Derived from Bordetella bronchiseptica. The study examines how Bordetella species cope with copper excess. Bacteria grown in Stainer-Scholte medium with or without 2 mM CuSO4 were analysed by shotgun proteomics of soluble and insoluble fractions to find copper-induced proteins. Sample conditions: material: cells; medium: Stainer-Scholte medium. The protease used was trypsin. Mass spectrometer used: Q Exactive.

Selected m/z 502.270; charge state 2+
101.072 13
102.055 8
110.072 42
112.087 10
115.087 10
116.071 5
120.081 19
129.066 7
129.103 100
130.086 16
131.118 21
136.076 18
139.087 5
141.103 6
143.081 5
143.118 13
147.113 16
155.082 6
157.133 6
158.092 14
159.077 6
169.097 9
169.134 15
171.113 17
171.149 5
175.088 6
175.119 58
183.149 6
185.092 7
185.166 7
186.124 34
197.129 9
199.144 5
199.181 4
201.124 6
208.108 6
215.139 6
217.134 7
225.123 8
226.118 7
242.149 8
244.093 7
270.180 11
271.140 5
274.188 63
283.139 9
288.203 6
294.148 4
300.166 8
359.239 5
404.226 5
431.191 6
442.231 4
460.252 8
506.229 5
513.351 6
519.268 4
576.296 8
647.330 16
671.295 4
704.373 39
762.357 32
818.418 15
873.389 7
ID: GKNPFADVR
Match confidence: 0.99
PTMs: none
Elemental formula: C44H70N14O13
Calculated monoisotopic mass: 1002.5247 Da
Matched intensity: 34%
Cleavages seen: 5 of 8
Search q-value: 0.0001
Neutral mass: 1002.525 Da
Order taken from the database: G1-K2, P4-F5, A6-D7
Assigned peaks:
101.072 13 none
102.055 8 none
110.072 42 none
112.087 10 Imm-R-NH3
115.087 10 none
116.071 5 none
120.081 19 Imm-F
129.066 7 none
129.103 100 none
130.086 16 none
131.118 21 none
136.076 18 none
139.087 5 none
141.103 6 none
143.081 5 none
143.118 13 none
147.113 16 none
155.082 6 none
157.133 6 none
158.092 14 y1-NH3
159.077 6 none
169.097 9 b2-NH3
169.134 15 none
171.113 17 none
171.149 5 none
175.088 6 none
175.119 58 y1
183.149 6 none
185.092 7 none
185.166 7 none
186.124 34 b2
197.129 9 none
199.144 5 none
199.181 4 none
201.124 6 none
208.108 6 none
215.139 6 none
217.134 7 none
225.123 8 none
226.118 7 none
242.149 8 none
244.093 7 none
270.180 11 none
271.140 5 none
274.188 63 y2
283.139 9 b3-NH3
288.203 6 none
294.148 4 none
300.166 8 b3
359.239 5 none
404.226 5 none
431.191 6 internal-PFAD
442.231 4 none
460.252 8 y4
506.229 5 none
513.351 6 none
519.268 4 none
576.296 8 none
647.330 16 none
671.295 4 none
704.373 39 y6
762.357 32 none
818.418 15 y7
873.389 7 none
Apparently also in the isolation window: LQDAGC[+57.0215]ALR, charge 2, m/z 502.25; its peaks: 242.149 b2 | 288.203 y2 | 359.239 y3 | 519.268 y4 | 576.296 y5 | 647.330 y6 | 762.357 y7